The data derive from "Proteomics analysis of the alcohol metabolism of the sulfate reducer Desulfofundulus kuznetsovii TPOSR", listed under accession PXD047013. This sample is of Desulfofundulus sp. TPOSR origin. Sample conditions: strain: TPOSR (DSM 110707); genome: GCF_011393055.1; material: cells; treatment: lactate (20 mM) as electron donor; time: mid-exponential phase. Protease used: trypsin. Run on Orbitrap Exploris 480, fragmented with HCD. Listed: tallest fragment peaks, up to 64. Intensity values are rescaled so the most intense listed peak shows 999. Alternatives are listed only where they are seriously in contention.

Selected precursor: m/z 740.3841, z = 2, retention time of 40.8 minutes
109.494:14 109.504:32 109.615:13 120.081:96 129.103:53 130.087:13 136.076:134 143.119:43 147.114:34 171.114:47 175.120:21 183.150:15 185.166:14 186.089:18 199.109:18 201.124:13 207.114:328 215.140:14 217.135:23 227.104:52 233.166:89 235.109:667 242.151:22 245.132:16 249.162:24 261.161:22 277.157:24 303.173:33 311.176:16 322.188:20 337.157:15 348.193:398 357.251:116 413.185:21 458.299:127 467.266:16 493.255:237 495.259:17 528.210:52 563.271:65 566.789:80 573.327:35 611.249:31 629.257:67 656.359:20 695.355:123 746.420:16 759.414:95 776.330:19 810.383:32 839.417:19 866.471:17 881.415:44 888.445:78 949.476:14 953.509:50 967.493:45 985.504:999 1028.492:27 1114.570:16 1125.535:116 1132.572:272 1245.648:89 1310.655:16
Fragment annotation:
y1: 147.114
y3: 357.251
y4: 458.299
y5: 573.327
y6: 759.414
y7: 888.445
y8: 985.504
y8²⁺: 493.255
y9: 1132.572
y9²⁺: 566.789
y10: 1245.648
b2: 235.109
b3: 348.193
b4: 495.259
y1-H2O: 129.103
y1-NH3: 130.087
y8-H2O: 967.493
y9-H2O: 1114.570
a2: 207.114
a4: 467.266
TP-CO internal: 171.114
TP internal: 199.109
FP-CO internal: 217.135
PE internal: 227.104
LF-CO internal: 233.166
FP internal: 245.132
YL-CO internal: 249.162
LF internal: 261.161
YL internal: 277.157
PEW internal: 413.185
PEWD internal: 528.210
PEWDT internal: 629.257
immonium F: 120.081
immonium Y: 136.076
Likeliest peptide: AYLFPEWDTPIK (almost certain)
Modified residues: none
Share of listed intensity explained: 83%
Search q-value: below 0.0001
Source protein: Glutamate synthase (NADPH/NADH) small chain (SAMN02745219_02206, A0A1M6I5E3)
Observed mass: 1478.754 Da
Order not shown by the fragments: A1-Y2, P10-I11